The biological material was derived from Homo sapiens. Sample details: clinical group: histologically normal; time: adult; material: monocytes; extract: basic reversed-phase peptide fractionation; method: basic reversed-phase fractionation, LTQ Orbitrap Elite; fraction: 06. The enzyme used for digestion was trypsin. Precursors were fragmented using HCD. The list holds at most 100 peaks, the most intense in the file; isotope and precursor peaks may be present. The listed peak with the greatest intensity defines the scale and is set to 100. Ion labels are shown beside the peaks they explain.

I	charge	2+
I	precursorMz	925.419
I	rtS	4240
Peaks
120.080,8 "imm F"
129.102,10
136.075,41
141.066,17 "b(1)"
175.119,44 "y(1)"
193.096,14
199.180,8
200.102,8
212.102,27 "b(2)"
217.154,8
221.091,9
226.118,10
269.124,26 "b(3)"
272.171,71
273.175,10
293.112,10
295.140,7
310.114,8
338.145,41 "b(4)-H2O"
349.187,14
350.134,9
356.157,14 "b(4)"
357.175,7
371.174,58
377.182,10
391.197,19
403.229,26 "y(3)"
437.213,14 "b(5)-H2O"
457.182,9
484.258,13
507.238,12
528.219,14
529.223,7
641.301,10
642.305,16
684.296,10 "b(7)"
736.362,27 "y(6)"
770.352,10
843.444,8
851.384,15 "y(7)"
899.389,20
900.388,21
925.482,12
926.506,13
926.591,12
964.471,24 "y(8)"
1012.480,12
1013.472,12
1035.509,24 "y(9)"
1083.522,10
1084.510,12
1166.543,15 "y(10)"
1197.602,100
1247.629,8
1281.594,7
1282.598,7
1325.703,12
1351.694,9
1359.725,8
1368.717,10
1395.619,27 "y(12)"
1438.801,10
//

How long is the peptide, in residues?
17 residues long.

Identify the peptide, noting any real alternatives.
{"[+43.0058]-PAGSVNDMALDAFDLDR": "99%"}

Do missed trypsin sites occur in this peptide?
Missed sites: 0.

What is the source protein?
Ena/VASP-like protein (EVL, Q9UI08), residues 366 to 382.